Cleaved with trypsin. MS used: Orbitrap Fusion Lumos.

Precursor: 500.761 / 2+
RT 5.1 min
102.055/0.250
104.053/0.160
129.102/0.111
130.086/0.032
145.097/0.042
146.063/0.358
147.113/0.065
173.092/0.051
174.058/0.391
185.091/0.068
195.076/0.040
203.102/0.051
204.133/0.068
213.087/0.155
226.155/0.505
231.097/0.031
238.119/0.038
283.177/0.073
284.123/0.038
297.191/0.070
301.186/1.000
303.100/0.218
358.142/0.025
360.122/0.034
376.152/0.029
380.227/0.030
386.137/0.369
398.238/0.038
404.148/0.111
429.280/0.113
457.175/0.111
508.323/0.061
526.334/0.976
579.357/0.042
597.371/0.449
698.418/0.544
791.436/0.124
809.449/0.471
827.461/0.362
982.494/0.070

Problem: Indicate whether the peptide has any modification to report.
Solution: Yes, modified as follows: acetylation on the N-terminus.

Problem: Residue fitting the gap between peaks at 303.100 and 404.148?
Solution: The match is threonine (T): gap 101.048, residue mass 101.048.

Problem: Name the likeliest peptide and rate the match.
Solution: (ac)-METAPKPGK, 99%

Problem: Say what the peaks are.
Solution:
- E immonium, 102.06
- M immonium, 104.05
- y1-H2O+, 129.10
- y1-NH3+, 130.09
- TA-CO internal, 145.10
- a1+, 146.06
- y1+, 147.11
- TA internal, 173.09
- b1+, 174.06
- ET-CO internal, 203.10
- y2+, 204.13
- ET-H2O internal, 213.09
- PK internal, 226.16
- ET internal, 231.10
- y3-H2O+, 283.18
- APK internal, 297.19
- y3+, 301.19
- b2+, 303.10
- a3+, 376.15
- PKPG internal, 380.23
- b3-H2O+, 386.14
- TAPK internal, 398.24
- b3+, 404.15
- y4+, 429.28
- b4-H2O+, 457.18
- y5+, 526.33
- y6+, 597.37
- y7+, 698.42
- y8-H2O+, 809.45
- y8+, 827.46

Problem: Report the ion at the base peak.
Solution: m/z: 301.186 | Ion: y3+ | Description: the last 3 residues (PGK), charge 1+

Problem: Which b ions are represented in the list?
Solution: b1, b2 and b3.

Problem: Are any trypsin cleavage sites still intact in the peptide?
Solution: No site was missed.

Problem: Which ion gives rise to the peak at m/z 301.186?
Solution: m/z 301.186 represents y3+, namely the last 3 residues (PGK), charge 1+.